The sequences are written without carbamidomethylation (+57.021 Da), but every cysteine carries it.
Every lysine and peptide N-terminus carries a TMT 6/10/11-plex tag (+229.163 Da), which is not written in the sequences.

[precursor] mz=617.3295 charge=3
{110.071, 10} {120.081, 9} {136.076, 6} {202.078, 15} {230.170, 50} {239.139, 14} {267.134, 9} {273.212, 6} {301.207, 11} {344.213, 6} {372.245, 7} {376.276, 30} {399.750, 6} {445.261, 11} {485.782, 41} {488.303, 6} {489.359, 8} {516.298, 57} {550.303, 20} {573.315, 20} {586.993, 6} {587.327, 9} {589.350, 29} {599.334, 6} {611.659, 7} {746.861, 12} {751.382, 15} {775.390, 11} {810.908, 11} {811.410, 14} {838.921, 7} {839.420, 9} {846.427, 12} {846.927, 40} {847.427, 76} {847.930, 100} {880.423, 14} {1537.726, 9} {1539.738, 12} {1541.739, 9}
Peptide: unassigned
Neutral mass: 1848.967 Da

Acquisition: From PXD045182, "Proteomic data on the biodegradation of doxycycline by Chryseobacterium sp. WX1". Organism(s): Chryseobacterium sp. P567. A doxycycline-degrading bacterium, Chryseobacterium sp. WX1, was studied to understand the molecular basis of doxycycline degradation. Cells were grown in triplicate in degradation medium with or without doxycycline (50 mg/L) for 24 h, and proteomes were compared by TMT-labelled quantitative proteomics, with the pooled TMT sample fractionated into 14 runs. Conditions of this sample: strain: WX1; material: cells; time: 24 h; medium: doxycycline degradation medium. Protein cleavage by trypsin. Instrument used: Orbitrap Exploris 480. Fragmentation used: HCD.